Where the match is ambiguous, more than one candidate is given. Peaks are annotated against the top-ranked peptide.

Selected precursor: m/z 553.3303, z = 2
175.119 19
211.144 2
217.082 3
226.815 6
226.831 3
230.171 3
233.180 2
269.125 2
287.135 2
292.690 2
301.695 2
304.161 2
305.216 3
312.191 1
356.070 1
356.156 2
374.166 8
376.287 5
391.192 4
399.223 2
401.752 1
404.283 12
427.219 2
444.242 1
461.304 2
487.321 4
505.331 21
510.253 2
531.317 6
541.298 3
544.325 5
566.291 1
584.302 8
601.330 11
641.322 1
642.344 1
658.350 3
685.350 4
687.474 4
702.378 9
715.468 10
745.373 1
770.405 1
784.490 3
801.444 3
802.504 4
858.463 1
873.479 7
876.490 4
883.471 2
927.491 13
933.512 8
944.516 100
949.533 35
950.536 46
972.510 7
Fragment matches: 175.12 -> y1, 304.16 -> y2, 391.19 -> y3, 601.33 -> y5, 702.38 -> y6, 404.28 -> b1, 505.33 -> b2, 715.47 -> b4, 802.50 -> b5, 287.14 -> y2-NH3, 374.17 -> y3-NH3, 584.30 -> y5-NH3, 685.35 -> y6-NH3, 487.32 -> b2-H2O, 784.49 -> b5-H2O, 376.29 -> a1, 687.47 -> a4, 544.33 -> parent-H2O++, 312.19 -> TPI internal, 399.22 -> TPIS internal, 427.22 -> PISE internal, 305.22 -> whole tag
Sequence: [+304.2071]-VTPISER
Conf.: near certain
Lower-ranked matches: -
Calculated monoisotopic mass: 1104.6464 Da | Error: -0.3 ppm | Explained intensity: 34% | Cleavages seen: 5 of 6 | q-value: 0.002 | Protein: Citrate synthase (cit, Q6MK98) | Residues: 381-387

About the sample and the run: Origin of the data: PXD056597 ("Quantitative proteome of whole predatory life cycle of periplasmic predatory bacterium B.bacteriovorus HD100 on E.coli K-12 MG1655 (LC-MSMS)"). Species of origin: Bdellovibrio bacteriovorus HD100. Sample conditions: strain: HD100 and K-12 MG1655; material: cell pellet; genotype: wild type; medium: Ca/HEPES buffer. Digest: trypsin. Instrument | Orbitrap Fusion Lumos.